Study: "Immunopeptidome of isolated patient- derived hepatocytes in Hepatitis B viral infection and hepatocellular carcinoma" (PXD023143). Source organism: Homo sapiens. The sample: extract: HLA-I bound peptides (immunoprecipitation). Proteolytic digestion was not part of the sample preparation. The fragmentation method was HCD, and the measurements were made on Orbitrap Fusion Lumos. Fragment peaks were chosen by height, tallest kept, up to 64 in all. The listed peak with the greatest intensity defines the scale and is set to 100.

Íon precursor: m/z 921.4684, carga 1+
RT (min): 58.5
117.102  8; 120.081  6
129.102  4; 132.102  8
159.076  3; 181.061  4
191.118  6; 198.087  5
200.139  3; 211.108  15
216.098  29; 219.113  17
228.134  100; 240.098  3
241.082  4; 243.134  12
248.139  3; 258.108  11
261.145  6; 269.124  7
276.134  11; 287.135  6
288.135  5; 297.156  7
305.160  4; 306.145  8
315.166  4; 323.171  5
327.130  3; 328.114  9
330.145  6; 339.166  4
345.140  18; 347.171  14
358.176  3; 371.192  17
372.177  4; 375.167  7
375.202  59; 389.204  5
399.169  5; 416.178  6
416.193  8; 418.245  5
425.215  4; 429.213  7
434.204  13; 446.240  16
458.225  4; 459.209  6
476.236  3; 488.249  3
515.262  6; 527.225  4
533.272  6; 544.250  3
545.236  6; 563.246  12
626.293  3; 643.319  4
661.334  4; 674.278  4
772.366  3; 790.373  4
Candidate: VQFASQEL, probability 75% or VQFASQEI, probability 25%
Leucine and isoleucine cannot be told apart here.
Neutral mass: 920.461 Da
Fragment ions for the leading candidate:
120.081 immonium F
132.102 y1
159.076 int. AS
191.118 int. FA-CO
198.087 int. SQ-H2O
200.139 a2
216.098 int. SQ
219.113 int. FA
228.134 b2
240.098 int. QE-H2O
243.134 y2-H2O
248.139 int. QF-CO
258.108 int. QE
261.145 y2
269.124 int. ASQ-H2O
276.134 int. QF
287.135 int. ASQ
288.135 int. FAS-H2O
306.145 int. FAS
327.130 int. SQE-H2O
345.140 int. SQE
347.171 int. QFA
371.192 y3-H2O
375.202 b3
389.204 y3
416.178 int. ASQE
418.245 a4
429.213 b4-NH3
434.204 int. QFAS
446.240 b4
458.225 y4-H2O
459.209 y4-NH3
476.236 y4
515.262 b5-H2O
533.272 b5
643.319 b6-H2O
661.334 b6
772.366 b7-H2O
790.373 b7